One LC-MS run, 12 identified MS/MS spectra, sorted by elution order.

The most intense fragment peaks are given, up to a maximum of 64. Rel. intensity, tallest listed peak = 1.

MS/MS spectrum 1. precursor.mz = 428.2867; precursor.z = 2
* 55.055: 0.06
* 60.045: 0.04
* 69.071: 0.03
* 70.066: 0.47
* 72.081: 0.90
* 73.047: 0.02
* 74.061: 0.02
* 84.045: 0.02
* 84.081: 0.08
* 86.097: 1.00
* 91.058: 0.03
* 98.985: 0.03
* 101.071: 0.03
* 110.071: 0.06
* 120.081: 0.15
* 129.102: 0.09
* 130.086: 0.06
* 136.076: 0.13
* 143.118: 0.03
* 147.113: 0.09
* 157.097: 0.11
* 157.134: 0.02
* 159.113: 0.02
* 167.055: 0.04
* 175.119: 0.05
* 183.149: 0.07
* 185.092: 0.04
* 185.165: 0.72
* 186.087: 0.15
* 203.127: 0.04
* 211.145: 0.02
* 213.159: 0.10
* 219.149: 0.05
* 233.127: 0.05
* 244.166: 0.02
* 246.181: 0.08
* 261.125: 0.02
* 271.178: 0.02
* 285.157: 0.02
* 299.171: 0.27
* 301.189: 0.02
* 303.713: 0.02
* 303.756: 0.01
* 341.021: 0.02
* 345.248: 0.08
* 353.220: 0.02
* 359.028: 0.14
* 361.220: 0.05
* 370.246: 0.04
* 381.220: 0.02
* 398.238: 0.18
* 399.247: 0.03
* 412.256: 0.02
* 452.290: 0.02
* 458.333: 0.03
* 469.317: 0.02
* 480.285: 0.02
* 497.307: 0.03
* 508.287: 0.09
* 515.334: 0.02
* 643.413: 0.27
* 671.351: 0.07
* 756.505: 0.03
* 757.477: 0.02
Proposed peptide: VIGQIVVK (prob. 0.99)
Labelled peaks:
immonium V: 72.081
immonium Q-NH3: 84.045
immonium K-NH3: 84.081
immonium L/I: 86.097
immonium Q: 101.071
y1-H2O: 129.102
y1-NH3: 130.086
y1: 147.113
a2: 185.165
internal GQ: 186.087
b2: 213.159
y2: 246.181
internal IGQ: 299.171
y3: 345.248
a4: 370.246
b4: 398.238
internal IGQI: 412.256
y4: 458.333
y6: 643.413

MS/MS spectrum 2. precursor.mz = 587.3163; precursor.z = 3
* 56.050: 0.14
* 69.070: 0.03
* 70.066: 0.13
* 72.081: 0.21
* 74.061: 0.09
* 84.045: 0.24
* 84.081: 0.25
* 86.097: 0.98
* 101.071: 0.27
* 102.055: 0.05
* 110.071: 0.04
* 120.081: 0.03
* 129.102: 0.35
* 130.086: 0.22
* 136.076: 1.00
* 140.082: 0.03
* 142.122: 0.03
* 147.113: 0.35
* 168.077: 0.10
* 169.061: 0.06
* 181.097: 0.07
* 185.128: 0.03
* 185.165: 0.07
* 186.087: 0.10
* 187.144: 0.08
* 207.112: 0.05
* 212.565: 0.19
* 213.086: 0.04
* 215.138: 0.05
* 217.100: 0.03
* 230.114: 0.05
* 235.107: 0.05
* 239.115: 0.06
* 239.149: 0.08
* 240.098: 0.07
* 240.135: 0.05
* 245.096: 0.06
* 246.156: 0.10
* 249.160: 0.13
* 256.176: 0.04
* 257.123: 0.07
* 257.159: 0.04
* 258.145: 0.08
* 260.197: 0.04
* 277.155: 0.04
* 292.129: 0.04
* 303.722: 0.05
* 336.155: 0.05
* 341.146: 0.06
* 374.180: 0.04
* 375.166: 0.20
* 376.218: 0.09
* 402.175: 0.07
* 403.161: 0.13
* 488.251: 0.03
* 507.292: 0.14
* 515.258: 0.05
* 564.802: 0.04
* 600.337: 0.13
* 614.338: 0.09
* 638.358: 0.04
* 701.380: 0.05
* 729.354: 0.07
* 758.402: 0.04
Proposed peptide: QGAYIVDVRPGVETQK (prob. 0.99)
Labelled peaks:
immonium P: 70.066
immonium V: 72.081
y1++: 74.061
immonium E-H2O: 84.045
immonium K-NH3: 84.081
immonium L/I: 86.097
a1: 101.071
immonium E: 102.055
y1-H2O: 129.102
y1-NH3: 130.086
immonium Y: 136.076
y1: 147.113
b2-H2O: 168.077
b2-NH3: 169.061
b2: 186.087
internal AY-CO: 207.112
internal TQ: 230.114
internal AY: 235.107
b3-H2O: 239.115
b3-NH3: 240.098
internal YI-CO: 249.160
internal VR: 256.176
b3: 257.123
y2-H2O: 257.159
y2-NH3: 258.145
internal YI: 277.155
internal GAY: 292.129
y3: 376.218
b4-H2O: 402.175
b4-NH3: 403.161
y9++: 507.292
b5-H2O: 515.258
y10++: 564.802
y11++: 614.338
b7-H2O: 729.354
y7: 758.402

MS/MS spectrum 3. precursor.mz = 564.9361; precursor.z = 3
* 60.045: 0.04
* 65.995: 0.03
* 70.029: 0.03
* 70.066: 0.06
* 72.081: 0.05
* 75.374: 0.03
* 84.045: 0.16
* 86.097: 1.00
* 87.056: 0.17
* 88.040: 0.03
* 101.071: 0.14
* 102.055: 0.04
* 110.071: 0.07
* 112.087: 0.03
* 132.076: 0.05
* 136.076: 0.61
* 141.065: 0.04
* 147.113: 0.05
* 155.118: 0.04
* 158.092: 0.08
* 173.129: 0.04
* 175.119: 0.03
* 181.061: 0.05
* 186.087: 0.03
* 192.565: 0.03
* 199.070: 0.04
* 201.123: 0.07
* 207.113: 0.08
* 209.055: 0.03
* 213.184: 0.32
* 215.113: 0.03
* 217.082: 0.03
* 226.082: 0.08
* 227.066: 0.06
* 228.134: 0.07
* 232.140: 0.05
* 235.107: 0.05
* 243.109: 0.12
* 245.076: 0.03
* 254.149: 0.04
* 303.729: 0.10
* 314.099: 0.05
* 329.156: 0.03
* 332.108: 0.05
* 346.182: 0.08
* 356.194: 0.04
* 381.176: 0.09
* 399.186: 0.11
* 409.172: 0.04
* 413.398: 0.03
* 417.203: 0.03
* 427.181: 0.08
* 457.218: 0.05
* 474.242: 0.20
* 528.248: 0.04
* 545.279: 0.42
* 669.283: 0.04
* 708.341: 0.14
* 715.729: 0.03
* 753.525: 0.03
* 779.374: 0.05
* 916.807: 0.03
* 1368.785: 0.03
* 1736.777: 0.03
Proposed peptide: EDSINQLNAYAQNGR (prob. 0.99)
Labelled peaks:
immonium S: 60.045
immonium E-H2O: 84.045
immonium L/I: 86.097
immonium N: 87.056
immonium D: 88.040
immonium Q: 101.071
a1: 102.055
immonium R-NH3: 112.087
immonium Y: 136.076
y1-NH3: 158.092
internal SI-CO: 173.129
y1: 175.119
internal NA: 186.087
internal SI: 201.123
internal AY-CO: 207.113
y2-NH3: 215.113
a2: 217.082
b2-H2O: 227.066
internal IN: 228.134
y2: 232.140
internal AY: 235.107
internal NQ: 243.109
b2: 245.076
b3-H2O: 314.099
y3-NH3: 329.156
b3: 332.108
y3: 346.182
internal INQ: 356.194
b4-H2O: 427.181
y4-NH3: 457.218
y4: 474.242
y5-NH3: 528.248
y5: 545.279
b6-H2O: 669.283
y6: 708.341
y7: 779.374

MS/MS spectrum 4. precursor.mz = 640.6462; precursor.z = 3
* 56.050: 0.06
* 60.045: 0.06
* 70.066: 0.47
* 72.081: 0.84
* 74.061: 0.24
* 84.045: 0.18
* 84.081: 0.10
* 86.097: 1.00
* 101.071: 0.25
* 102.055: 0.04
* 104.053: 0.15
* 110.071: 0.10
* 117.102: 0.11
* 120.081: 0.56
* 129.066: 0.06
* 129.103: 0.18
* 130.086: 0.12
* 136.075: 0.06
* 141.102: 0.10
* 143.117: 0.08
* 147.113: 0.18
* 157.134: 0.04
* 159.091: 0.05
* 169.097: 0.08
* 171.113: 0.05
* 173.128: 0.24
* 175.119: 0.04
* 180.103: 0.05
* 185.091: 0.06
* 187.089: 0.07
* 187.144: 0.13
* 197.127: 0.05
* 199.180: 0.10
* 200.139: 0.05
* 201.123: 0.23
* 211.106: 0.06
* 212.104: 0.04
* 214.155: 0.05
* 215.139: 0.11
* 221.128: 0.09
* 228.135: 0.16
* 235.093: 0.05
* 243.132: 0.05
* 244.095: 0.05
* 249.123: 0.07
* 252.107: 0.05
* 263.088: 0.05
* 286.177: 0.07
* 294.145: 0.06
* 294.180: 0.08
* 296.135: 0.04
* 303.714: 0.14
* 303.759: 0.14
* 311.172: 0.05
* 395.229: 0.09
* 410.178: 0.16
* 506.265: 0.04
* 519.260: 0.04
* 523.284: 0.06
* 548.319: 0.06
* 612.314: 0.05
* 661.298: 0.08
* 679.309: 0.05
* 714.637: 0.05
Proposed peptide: TGHNPATFTDQNIQTFK (prob. 0.90)
Labelled peaks:
immonium P: 70.066
y1++: 74.061
immonium Q-NH3: 84.045
immonium K-NH3: 84.081
immonium L/I: 86.097
immonium Q: 101.071
immonium H: 110.071
immonium F: 120.081
y1-H2O: 129.103
y1-NH3: 130.086
y1: 147.113
y2: 294.180
b3: 296.135
y3: 395.229
b4: 410.178
y4-NH3: 506.265
y4: 523.284
y10-H2O++: 612.314
b7-H2O: 661.298
b7: 679.309

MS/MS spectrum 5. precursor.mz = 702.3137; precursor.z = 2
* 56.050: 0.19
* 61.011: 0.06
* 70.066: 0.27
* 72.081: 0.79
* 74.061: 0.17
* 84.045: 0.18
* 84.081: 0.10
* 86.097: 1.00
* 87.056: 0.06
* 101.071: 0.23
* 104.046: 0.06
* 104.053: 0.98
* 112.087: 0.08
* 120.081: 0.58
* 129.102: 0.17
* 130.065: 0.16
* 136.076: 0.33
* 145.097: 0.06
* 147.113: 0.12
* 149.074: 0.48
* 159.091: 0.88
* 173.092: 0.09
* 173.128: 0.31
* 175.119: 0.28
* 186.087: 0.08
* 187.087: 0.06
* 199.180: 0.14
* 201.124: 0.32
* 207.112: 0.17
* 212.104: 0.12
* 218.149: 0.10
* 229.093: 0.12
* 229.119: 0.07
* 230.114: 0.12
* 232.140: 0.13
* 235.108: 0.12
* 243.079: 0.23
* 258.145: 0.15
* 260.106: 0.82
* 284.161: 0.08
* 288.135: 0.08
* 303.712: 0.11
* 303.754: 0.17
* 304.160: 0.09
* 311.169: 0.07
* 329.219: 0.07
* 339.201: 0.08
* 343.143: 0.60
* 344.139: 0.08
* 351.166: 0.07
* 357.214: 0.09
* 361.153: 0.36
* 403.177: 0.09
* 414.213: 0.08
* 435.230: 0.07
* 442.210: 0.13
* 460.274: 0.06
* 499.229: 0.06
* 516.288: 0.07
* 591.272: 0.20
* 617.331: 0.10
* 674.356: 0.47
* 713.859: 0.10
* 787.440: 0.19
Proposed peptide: FSWTYQGTEER (prob. 0.90)
Labelled peaks:
immonium T: 74.061
immonium E-H2O: 84.045
immonium Q: 101.071
immonium R-NH3: 112.087
immonium F: 120.081
immonium Y: 136.076
immonium W: 159.091
y1: 175.119
a2: 207.112
b2: 235.108
y2: 304.160
y6-H2O++: 351.166
b3-H2O: 403.177
y5: 591.272
Probable co-eluting peptide: MQTVGVIGTGNIGR, charge 2, m/z 701.88; its peaks: y2 232.140, b2 260.106, b3 361.153, y5 516.288, y7 674.356, y8 787.440

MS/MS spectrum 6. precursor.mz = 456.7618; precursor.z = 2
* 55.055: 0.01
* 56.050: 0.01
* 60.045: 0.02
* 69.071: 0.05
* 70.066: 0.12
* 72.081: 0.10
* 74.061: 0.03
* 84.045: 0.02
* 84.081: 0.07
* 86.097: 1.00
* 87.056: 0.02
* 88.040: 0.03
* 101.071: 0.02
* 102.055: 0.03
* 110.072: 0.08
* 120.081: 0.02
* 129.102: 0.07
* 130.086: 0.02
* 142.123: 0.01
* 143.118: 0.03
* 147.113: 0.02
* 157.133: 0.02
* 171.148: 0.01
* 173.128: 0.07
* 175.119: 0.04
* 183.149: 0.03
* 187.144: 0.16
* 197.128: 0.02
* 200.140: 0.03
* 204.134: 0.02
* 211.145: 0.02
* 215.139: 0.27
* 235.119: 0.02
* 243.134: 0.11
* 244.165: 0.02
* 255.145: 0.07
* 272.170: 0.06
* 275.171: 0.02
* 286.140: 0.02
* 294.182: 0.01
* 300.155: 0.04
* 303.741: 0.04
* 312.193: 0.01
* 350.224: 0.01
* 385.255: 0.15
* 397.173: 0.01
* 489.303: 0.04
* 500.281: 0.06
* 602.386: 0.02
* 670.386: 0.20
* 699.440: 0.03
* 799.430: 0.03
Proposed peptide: IEGIDLPR (prob. 0.99)
Labelled peaks:
immonium P: 70.066
immonium E-H2O: 84.045
immonium L/I: 86.097
immonium D: 88.040
immonium E: 102.055
y1: 175.119
internal LP-CO: 183.149
internal LP: 211.145
a2: 215.139
b2: 243.134
y2-NH3: 255.145
y2: 272.170
internal GID: 286.140
b3: 300.155
y3: 385.255
y4: 500.281
y6: 670.386
y7: 799.430

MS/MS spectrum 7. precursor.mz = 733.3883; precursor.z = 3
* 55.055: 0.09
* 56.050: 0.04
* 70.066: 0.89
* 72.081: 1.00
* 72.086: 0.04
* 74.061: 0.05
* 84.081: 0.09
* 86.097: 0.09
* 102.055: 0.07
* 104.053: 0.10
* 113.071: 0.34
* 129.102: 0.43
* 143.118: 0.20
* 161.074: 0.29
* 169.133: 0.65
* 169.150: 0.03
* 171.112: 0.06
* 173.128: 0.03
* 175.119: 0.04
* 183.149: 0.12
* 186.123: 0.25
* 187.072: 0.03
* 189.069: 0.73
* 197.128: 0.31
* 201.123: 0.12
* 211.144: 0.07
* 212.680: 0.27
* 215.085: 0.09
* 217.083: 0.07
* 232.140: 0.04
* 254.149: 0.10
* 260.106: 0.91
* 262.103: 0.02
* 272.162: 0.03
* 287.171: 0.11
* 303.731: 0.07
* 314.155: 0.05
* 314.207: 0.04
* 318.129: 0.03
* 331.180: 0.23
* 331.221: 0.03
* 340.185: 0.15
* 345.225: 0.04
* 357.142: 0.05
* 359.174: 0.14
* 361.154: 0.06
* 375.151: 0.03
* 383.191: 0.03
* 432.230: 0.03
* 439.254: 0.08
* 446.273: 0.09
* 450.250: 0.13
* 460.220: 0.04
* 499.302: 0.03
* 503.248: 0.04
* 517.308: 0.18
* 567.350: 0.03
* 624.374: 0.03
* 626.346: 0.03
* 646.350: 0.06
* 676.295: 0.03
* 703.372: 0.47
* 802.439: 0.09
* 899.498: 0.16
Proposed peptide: GMAVTDTGKPIEVPVGEATLGR (prob. 0.99)
Labelled peaks:
immonium P: 70.066
immonium V: 72.081
immonium T: 74.061
immonium K-NH3: 84.081
immonium L/I: 86.097
immonium E: 102.055
immonium M: 104.053
internal AV-CO: 143.118
a2: 161.074
internal VP-CO: 169.133
internal AV: 171.112
internal VT-CO: 173.128
y1: 175.119
internal PI-CO: 183.149
internal GK: 186.123
internal GE: 187.072
b2: 189.069
internal VP: 197.128
internal VT: 201.123
internal PI: 211.144
internal TD: 217.083
y2: 232.140
internal PVG: 254.149
b3: 260.106
internal AVT: 272.162
internal TGK: 287.171
internal TDT: 318.129
a4: 331.180
internal PIE: 340.185
y3: 345.225
b4: 359.174
internal TDTG: 375.151
internal PVGE: 383.191
a5: 432.230
internal PIEV: 439.254
y4: 446.273
y9++: 450.250
b5: 460.220
y5-H2O: 499.302
y5: 517.308
y6: 646.350
b7: 676.295
y7: 703.372
y8: 802.439
y9: 899.498

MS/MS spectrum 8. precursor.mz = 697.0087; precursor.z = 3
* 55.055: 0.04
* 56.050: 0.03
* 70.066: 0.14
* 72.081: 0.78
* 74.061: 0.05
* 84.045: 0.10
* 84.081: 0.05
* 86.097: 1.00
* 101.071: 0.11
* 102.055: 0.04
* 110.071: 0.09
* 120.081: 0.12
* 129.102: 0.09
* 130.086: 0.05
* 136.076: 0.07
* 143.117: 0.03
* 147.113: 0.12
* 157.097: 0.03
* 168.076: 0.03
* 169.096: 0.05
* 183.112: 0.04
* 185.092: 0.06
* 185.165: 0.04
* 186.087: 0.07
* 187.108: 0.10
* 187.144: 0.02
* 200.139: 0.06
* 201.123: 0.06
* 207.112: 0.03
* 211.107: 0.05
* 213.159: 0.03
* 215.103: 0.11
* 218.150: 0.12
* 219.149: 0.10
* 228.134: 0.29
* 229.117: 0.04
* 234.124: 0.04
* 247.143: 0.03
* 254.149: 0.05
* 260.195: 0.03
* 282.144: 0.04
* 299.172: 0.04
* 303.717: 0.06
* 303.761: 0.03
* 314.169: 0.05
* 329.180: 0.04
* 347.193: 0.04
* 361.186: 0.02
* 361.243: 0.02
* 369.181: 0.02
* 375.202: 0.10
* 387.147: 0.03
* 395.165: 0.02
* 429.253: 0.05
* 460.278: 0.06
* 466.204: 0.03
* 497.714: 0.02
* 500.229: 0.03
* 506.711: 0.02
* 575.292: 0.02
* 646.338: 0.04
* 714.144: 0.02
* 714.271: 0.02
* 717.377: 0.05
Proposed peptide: QGISM(ox)HMQTLVEAADLEAK picked at isotope +1 (prob. 0.85); another sequence or form (prob. 0.15)
Labelled peaks:
immonium V: 72.081
y1++: 74.061
immonium E-H2O: 84.045
immonium K-NH3: 84.081
immonium L/I: 86.097
a1: 101.071
immonium E: 102.055
immonium H: 110.071
y1-H2O: 129.102
y1-NH3: 130.086
y1: 147.113
b2-H2O: 168.076
internal LV-CO: 185.165
b2: 186.087
y2-H2O: 200.139
y2-NH3: 201.123
internal VE-H2O: 211.107
internal LV: 213.159
y2: 218.150
internal VE: 229.117
b3-NH3: 282.144
b3: 299.172
internal LEA: 314.169
y3-H2O: 329.180
y3: 347.193
b4-NH3: 369.181
y4: 460.278
y6: 646.338
y7: 717.377

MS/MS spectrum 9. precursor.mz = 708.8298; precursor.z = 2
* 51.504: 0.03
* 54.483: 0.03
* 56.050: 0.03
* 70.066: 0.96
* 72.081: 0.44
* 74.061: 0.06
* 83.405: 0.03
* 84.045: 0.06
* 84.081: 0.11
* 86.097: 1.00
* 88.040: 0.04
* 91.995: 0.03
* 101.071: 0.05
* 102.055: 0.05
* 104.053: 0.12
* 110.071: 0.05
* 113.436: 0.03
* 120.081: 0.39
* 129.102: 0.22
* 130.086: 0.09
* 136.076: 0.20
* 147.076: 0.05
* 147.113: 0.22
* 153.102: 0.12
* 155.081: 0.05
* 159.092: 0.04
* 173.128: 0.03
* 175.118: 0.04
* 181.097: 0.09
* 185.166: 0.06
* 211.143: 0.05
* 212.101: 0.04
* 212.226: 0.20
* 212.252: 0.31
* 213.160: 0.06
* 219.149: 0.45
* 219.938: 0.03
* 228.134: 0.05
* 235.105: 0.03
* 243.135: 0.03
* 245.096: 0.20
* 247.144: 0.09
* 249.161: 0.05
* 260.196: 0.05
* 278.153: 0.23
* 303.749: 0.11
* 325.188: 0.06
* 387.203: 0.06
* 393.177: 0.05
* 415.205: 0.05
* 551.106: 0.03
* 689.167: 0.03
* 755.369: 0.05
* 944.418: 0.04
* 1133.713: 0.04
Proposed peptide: FVPM(ox)GLTFDDMK (prob. 0.90)
Labelled peaks:
immonium P: 70.066
immonium V: 72.081
immonium T: 74.061
immonium K-NH3: 84.081
immonium L/I: 86.097
immonium D: 88.040
immonium M: 104.053
immonium F: 120.081
y1-H2O: 129.102
y1-NH3: 130.086
y1: 147.113
a2: 219.149
internal PM(ox): 245.096
b2: 247.144
y2: 278.153
y3: 393.177

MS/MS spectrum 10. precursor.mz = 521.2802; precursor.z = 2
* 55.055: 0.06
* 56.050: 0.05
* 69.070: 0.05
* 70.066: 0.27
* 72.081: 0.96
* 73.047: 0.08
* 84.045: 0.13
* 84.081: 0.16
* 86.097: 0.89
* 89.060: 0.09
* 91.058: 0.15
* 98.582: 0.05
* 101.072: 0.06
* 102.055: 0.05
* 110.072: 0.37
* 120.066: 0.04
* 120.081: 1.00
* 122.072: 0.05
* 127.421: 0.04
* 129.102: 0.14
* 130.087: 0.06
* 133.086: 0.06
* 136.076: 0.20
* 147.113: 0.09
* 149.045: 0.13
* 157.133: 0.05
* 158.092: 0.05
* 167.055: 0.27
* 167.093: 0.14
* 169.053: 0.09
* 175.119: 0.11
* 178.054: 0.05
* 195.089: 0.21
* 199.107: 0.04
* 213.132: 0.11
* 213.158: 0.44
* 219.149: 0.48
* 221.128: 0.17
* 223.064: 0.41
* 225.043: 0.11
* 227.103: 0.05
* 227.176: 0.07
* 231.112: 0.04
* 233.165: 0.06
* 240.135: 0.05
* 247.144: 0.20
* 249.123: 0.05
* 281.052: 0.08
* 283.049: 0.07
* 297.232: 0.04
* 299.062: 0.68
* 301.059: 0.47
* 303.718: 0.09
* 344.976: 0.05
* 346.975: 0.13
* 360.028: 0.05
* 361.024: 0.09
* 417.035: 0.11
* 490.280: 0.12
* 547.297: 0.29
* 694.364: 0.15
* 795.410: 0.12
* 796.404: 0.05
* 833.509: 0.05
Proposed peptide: VFTFGPAFR (prob. 0.99)
Labelled peaks:
immonium P: 70.066
immonium V: 72.081
immonium F: 120.081
y1-NH3: 158.092
y1: 175.119
a2: 219.149
b2: 247.144
y4: 490.280
y5: 547.297
y6: 694.364
y7: 795.410

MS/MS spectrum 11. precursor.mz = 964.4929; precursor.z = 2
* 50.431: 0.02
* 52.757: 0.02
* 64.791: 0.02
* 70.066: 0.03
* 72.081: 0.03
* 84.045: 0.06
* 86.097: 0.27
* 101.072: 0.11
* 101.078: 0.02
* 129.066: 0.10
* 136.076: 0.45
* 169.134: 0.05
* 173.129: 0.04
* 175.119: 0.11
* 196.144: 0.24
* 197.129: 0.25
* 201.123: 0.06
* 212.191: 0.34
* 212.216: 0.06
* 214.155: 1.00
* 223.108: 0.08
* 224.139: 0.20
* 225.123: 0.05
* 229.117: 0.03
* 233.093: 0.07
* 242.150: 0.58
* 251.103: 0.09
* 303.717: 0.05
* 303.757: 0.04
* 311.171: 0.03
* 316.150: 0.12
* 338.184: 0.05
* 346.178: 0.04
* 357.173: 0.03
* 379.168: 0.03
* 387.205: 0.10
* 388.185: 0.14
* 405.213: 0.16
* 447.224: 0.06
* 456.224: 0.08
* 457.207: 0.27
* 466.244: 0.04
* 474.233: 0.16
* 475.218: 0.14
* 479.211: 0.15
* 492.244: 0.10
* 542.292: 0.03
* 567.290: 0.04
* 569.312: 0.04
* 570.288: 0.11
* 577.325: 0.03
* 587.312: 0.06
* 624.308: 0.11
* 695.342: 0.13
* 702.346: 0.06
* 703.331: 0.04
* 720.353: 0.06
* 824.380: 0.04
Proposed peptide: QIYSIDISALEAGTQYR (prob. 0.99)
Labelled peaks:
immonium E-H2O: 84.045
immonium L/I: 86.097
a1: 101.072
internal AG: 129.066
immonium Y: 136.076
internal SI-CO: 173.129
y1: 175.119
internal SI: 201.123
a2: 214.155
internal YS-CO: 223.108
b2-H2O: 224.139
b2-NH3: 225.123
internal ID: 229.117
internal YS-H2O: 233.093
b2: 242.150
internal YS: 251.103
internal SID: 316.150
y2: 338.184
b3-H2O: 387.205
b3-NH3: 388.185
b3: 405.213
y3: 466.244
b4-H2O: 474.233
b4-NH3: 475.218
internal YSID: 479.211
b4: 492.244
y4: 567.290
b5-H2O: 587.312
y5: 624.308
y6: 695.342
b6-H2O: 702.346
b6-NH3: 703.331
b6: 720.353
y7: 824.380

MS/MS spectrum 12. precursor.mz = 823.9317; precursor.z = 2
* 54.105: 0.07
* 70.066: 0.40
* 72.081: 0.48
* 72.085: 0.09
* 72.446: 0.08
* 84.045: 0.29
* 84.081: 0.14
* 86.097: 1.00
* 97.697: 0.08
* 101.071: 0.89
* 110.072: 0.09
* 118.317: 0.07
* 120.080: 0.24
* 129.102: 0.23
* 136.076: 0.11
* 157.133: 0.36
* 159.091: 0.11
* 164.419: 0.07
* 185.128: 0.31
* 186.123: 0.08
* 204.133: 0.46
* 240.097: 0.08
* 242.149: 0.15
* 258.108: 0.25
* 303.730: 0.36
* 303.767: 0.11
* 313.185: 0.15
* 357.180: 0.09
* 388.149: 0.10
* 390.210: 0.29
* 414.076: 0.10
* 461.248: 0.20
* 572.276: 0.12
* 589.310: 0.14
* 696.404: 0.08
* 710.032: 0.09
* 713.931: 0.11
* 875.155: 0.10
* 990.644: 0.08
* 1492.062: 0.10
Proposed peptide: ALQEFLQDIQAWGK (prob. 0.90)
Labelled peaks:
immonium E-H2O: 84.045
immonium K-NH3: 84.081
immonium L/I: 86.097
immonium Q: 101.071
immonium F: 120.080
y1-H2O: 129.102
a2: 157.133
immonium W: 159.091
b2: 185.128
y2-H2O: 186.123
y2: 204.133
internal QE-H2O: 240.097
internal LQ: 242.149
internal QE: 258.108
b3: 313.185
y3: 390.210
y4: 461.248
b5-NH3: 572.276

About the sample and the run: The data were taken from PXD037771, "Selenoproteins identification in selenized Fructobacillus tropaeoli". Sample source (organism): Fructobacillus tropaeoli. The sample: strain: CRL 2034; material: cell-free extract; medium: MRSf; time: 24 h growth; extract: size-exclusion chromatography selenium peak fraction, trypsin digest. Digestion of the proteins employed trypsin. The spectra come from Q Exactive HF, and fragmentation was by HCD.